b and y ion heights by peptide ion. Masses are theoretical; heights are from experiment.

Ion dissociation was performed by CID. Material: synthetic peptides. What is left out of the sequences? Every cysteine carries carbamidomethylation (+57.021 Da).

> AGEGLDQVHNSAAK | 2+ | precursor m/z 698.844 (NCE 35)
218.150;3.2 [y2]
258.108;3.2 [b3]
289.187;5.5 [y3]
315.130;4.1 [b4]
363.698;0.3 [y7(2+)]
376.219;13.8 [y4]
427.728;1.1 [y8(2+)]
428.214;6.1 [b5]
454.217;5.2 [b9(2+)]
485.241;9.6 [y9(2+)]
490.262;40.6 [y5]
511.239;1.3 [b10(2+)]
541.783;7.8 [y10(2+)]
543.241;22.0 [b6]
554.755;0.7 [b11(2+)]
570.294;78.8 [y11(2+)]
590.273;2.2 [b12(2+)]
625.792;27.0 [b13(2+)]
627.321;100.0 [y6]
634.815;25.5 [y12(2+)]
663.326;12.6 [y13(2+)]
671.299;9.7 [b7]
726.389;42.4 [y7]
770.368;19.5 [b8]
854.448;52.1 [y8]
907.427;38.4 [b9]
969.475;80.3 [y9]
1021.470;16.4 [b10]
1082.559;5.7 [y10]
1108.502;7.0 [b11]
1139.580;8.3 [y11]
1179.539;15.6 [b12]
1250.576;28.4 [b13]
1268.623;5.9 [y12]
1325.644;0.1 [y13]

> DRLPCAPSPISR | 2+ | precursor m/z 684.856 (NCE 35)
262.151;0.5 [y2]
272.135;3.8 [b2]
328.690;0.1 [y6(2+)]
357.174;1.0 [b6(2+)]
364.208;0.1 [y7(2+)]
375.235;0.1 [y3]
385.219;1.9 [b3]
444.224;0.2 [y8(2+)]
449.216;0.3 [b8(2+)]
472.288;1.6 [y4]
482.272;0.4 [b4]
492.750;4.7 [y9(2+)]
497.742;0.6 [b9(2+)]
549.292;0.8 [y10(2+)]
554.284;0.4 [b10(2+)]
559.320;0.6 [y5]
597.800;0.5 [b11(2+)]
627.343;100.0 [y11(2+)]
642.303;1.9 [b5]
656.373;9.0 [y6]
713.340;3.5 [b6]
727.410;4.3 [y7]
810.393;0.4 [b7]
887.440;1.9 [y8]
897.425;5.0 [b8]
984.493;15.7 [y9]
994.477;0.1 [b9]
1097.577;7.0 [y10]
1107.562;2.7 [b10]
1194.594;2.9 [b11]
1253.678;0.1 [y11]

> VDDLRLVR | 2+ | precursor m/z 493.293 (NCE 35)
175.119;6.4 [y1]
215.103;0.9 [b2]
272.190;1.4 [y4(2+)]
274.187;1.2 [y2]
300.161;0.1 [b5(2+)]
328.732;100.0 [y5(2+)]
330.130;2.7 [b3]
356.703;0.2 [b6(2+)]
386.245;45.1 [y6(2+)]
387.271;16.5 [y3]
406.237;2.4 [b7(2+)]
443.214;1.4 [b4]
443.759;3.7 [y7(2+)]
543.373;1.0 [y4]
599.315;1.6 [b5]
656.457;0.9 [y5]
712.399;1.8 [b6]
771.484;0.4 [y6]
811.467;9.5 [b7]
886.510;0.2 [y7]

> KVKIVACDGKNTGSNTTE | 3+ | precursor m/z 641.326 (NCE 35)
228.171;0.7 [b2]
249.108;23.3 [y2]
320.231;0.8 [b6(2+)]
350.156;4.0 [y3]
356.266;1.7 [b3]
400.247;3.4 [b7(2+)]
457.760;12.1 [b8(2+)]
464.199;4.7 [y4]
469.350;3.1 [b4]
476.223;0.8 [y9(2+)]
486.271;1.7 [b9(2+)]
551.231;1.7 [y5]
562.247;2.3 [y11(2+)]
607.340;6.8 [b11(2+)]
608.252;9.1 [y6]
657.864;18.1 [b12(2+)]
677.781;3.7 [y13(2+)]
686.374;18.0 [b13(2+)]
709.300;2.1 [y7]
727.315;0.5 [y14(2+)]
729.890;18.5 [b14(2+)]
783.857;0.4 [y15(2+)]
786.912;25.4 [b15(2+)]
799.486;2.3 [b7]
823.343;3.3 [y8]
837.436;100.0 [b16(2+)]
847.904;1.8 [y16(2+)]
887.959;96.9 [b17(2+)]
897.439;19.1 [y17(2+)]
914.513;3.7 [b8]
951.438;1.3 [y9]
971.534;0.4 [b9]
1008.459;2.7 [y10]
1123.486;2.5 [y11]
1314.720;0.3 [b12]

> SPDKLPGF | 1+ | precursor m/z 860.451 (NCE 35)
300.119;1.8 [b3]
320.160;1.6 [y3]
428.214;17.8 [b4]
433.245;3.0 [y4]
541.298;100.0 [b5]
561.340;4.7 [y5]
638.351;3.2 [b6]
676.366;4.9 [y6]
695.372;5.4 [b7]
773.419;0.3 [y7]

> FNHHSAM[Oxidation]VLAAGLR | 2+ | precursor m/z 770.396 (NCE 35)
262.119;0.3 [b2]
288.203;0.7 [y2]
345.224;3.7 [y3]
399.178;18.9 [b3]
416.262;7.8 [y4]
421.174;0.4 [b7(2+)]
459.266;0.3 [y9(2+)]
470.708;0.6 [b8(2+)]
487.299;13.1 [y5]
527.250;0.7 [b9(2+)]
536.236;18.3 [b4]
562.769;9.3 [b10(2+)]
571.311;23.6 [y11(2+)]
600.383;10.4 [y6]
623.268;10.4 [b5]
639.840;100.0 [y12(2+)]
683.340;0.9 [b13(2+)]
694.306;7.0 [b6]
696.862;4.0 [y13(2+)]
699.451;7.7 [y7]
841.341;3.5 [b7]
846.487;8.6 [y8]
917.524;22.8 [y9]
940.409;24.8 [b8]
1004.556;77.4 [y10]
1053.493;9.7 [b9]
1124.531;7.1 [b10]
1141.615;58.7 [y11]
1195.568;7.7 [b11]
1252.589;0.5 [b12]
1278.674;1.1 [y12]
1365.673;4.1 [b13]
1392.716;0.3 [y13]

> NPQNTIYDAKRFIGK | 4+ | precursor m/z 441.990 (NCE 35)
147.113;0.9 [y1]
159.113;0.1 [y3(2+)]
204.134;0.4 [y2]
207.467;0.5 [y5(3+)]
212.103;2.0 [b2]
250.166;0.1 [y6(3+)]
273.845;14.4 [y7(3+)]
312.187;9.5 [y8(3+)]
317.218;1.8 [y3]
340.162;1.9 [b3]
366.542;17.9 [y9(3+)]
374.745;1.3 [y6(2+)]
404.236;6.1 [y10(3+)]
410.264;9.2 [y7(2+)]
454.204;1.7 [b4]
464.287;1.0 [y4]
467.777;12.1 [y8(2+)]
475.933;14.5 [y12(3+)]
483.581;1.3 [b12(3+)]
518.619;11.7 [y13(3+)]
521.276;3.3 [b13(3+)]
540.283;12.2 [b14(3+)]
549.309;100.0 [y9(2+)]
550.970;53.7 [y14(3+)]
555.252;24.9 [b5]
573.283;0.3 [b10(2+)]
605.851;6.3 [y10(2+)]
620.388;0.3 [y5]
651.333;1.1 [b11(2+)]
656.375;1.5 [y11(2+)]
668.336;2.9 [b6]
713.396;3.9 [y12(2+)]
748.483;0.1 [y6]
777.425;0.2 [y13(2+)]
781.410;0.1 [b13(2+)]
819.520;0.1 [y7]
825.952;0.1 [y14(2+)]
831.400;0.1 [b7]
934.547;0.1 [y8]
946.427;0.7 [b8]